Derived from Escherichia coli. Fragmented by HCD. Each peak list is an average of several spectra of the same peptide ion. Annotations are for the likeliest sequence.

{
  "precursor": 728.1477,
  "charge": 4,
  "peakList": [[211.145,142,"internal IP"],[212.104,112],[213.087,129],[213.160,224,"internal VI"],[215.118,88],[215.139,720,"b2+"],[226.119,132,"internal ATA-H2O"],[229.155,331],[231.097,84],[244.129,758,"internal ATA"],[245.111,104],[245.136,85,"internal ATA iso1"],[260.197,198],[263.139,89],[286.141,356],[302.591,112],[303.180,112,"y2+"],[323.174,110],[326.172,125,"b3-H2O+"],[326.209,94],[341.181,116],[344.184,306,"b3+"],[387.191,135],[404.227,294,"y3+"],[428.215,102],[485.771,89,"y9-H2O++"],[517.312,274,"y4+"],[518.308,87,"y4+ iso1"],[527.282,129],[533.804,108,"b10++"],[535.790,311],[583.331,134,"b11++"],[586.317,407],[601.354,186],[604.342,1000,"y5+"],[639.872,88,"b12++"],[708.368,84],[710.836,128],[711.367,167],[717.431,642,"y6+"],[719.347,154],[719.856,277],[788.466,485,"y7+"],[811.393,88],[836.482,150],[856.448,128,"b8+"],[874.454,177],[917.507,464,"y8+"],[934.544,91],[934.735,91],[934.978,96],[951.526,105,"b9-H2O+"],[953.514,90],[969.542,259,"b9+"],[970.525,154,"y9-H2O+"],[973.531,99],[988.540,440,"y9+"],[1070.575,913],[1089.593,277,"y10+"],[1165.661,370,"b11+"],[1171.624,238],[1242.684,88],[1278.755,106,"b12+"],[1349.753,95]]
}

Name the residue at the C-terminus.
Arginine, symbol R.

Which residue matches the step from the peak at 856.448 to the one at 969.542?
Peak-to-peak difference 113.094; matches leucine or isoleucine (L/I), residue mass 113.084.

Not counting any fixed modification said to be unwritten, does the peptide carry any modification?
No modifications to list.

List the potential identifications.
TLELADGRIPVIAGTGANATAEAISLTQR
Est. probability: 99%

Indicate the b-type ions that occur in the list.
b2, b3, b8, b9, b10, b11 and b12.